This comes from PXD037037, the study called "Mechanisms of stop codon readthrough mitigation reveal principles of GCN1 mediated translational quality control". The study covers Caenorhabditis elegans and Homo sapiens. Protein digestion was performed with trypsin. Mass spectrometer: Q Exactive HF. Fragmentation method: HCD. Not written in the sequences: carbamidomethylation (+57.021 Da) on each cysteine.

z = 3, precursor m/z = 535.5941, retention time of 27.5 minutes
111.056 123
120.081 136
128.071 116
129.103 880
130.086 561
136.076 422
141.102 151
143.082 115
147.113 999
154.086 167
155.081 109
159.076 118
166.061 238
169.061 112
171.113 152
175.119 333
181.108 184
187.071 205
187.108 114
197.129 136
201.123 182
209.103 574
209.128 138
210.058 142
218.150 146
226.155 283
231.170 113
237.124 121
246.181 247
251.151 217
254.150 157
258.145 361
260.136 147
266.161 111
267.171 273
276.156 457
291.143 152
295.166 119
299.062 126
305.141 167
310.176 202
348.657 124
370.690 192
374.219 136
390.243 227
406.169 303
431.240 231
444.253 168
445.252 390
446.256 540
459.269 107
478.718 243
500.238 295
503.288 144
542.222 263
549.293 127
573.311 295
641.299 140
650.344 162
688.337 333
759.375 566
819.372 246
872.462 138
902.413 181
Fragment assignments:
| m/z | ion |
|---|---|
| 147.11 | y1 |
| 310.18 | y2 |
| 305.14 | b5++ |
| 348.66 | b6++ |
| 406.17 | b7++ |
| 542.22 | b10++ |
| 129.10 | y1-H2O |
| 130.09 | y1-NH3 |
| 276.16 | b2-H2O |
| 136.08 | Imm-Y |
Leading candidate: HRGEESDTGNVLYK, probability 90%
Explained intensity: 29% | Cleavages seen: 6 of 13 | Order not shown by the fragments: H1-E5, T8-N10, V11-L12